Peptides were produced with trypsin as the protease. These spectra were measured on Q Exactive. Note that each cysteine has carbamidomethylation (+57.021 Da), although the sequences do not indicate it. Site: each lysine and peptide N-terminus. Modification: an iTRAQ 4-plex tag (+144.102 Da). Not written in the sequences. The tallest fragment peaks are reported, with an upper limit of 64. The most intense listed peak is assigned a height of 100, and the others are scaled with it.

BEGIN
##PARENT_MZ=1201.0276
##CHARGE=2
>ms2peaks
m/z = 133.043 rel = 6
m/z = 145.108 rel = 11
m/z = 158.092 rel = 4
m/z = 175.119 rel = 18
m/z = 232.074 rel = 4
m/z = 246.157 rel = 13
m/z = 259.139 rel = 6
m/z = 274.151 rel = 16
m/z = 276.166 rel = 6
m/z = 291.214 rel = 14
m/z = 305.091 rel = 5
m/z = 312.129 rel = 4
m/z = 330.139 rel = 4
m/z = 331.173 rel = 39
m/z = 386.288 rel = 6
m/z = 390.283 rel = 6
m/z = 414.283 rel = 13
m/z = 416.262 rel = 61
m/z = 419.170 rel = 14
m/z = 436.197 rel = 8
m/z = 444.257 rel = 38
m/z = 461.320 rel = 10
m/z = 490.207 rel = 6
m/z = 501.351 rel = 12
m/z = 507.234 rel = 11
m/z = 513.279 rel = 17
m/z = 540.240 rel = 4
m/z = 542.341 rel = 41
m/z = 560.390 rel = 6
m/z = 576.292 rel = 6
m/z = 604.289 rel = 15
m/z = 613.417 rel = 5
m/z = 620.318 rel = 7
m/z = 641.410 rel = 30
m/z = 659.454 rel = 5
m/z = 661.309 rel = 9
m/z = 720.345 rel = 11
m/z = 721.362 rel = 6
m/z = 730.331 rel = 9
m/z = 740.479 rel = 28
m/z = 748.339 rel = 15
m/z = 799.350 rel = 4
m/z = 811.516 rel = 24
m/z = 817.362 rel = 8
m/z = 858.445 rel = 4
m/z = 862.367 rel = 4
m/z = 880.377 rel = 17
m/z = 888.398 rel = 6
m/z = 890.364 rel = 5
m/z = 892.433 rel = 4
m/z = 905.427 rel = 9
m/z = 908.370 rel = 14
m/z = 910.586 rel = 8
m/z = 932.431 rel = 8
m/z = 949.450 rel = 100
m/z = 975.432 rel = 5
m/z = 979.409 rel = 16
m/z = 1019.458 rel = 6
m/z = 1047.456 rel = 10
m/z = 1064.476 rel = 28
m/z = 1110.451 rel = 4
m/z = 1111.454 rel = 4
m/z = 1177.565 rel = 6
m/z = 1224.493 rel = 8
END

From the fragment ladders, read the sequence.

In neutral form, the 2+ precursor at m/z 1201.0276 has a mass of 2400.041 Da.

y series (read from the C-terminus; start 19.018, water plus a proton):
y1 175.119: +156.101 = R
y2 276.166: +101.047 = T
y3 436.197: +160.031 = C(+57.02)
y4 507.234: +71.037 = A
y5 620.318: +113.084 = L/I
y6 721.362: +101.044 = T
y8 892.433: +171.071 = possibly G + N (order not shown)
y9 949.450: +57.017 = G
y10 1064.476: +115.026 = a mass that would fit D
y11 1177.565: +113.089 = L/I
MH+ - last y ion: 1223.48 = a stretch that the mass alone does not identify

Take a proton (1.007) as the start and read the b series from the N-terminus:
b1 274.151: +273.144 = E with the terminal +144.10
b2 331.173: +57.022 = G
b3 444.257: +113.084 = L/I
b4 604.289: +160.032 = C(+57.02)
b5 661.309: +57.020 = G
b6 748.339: +87.030 = S
b7 908.370: +160.031 = C(+57.02)
b8 979.409: +71.039 = A
b9 1110.451: +131.042 = M
b10 1224.493: +114.042 = N

Result: EGLCGSCAMNL{115.026}G{171.071}TLACTR, incomplete where a mass is shown. L = Leu or Ile.

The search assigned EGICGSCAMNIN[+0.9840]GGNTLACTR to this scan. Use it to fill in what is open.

115.026 Da is N[+0.9840], whose residues add up to 115.027.
171.071 Da is GN, whose residues add up to 171.064.
Total: 2400.041 Da calculated, 2400.041 Da from the precursor.

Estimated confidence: almost certain
What each peak is:
* 133.043 = C(cam) immonium
* 145.108 = whole tag
* 158.092 = y1-17
* 175.119 = y1
* 232.074 = internal CA
* 246.157 = a1
* 259.139 = y2-17
* 274.151 = b1
* 276.166 = y2
* 305.091 = internal CGS
* 330.139 = internal GGNT
* 331.173 = b2
* 416.262 = a3
* 419.170 = y3-17
* 436.197 = y3
* 444.257 = b3
* 490.207 = y4-17
* 507.234 = y4
* 576.292 = a4
* 604.289 = b4
* 620.318 = y5
* 661.309 = b5
* 720.345 = a6
* 721.362 = y6
* 730.331 = b6-18
* 748.339 = b6
* 862.367 = y16-17(2+)
* 880.377 = a7
* 890.364 = b7-18
* 892.433 = y8
* 908.370 = b7
* 932.431 = y9-17
* 949.450 = y9
* 979.409 = b8
* 1047.456 = y10-17
* 1064.476 = y10
* 1110.451 = b9
* 1111.454 = b9 13C
* 1177.565 = y11
* 1224.493 = b10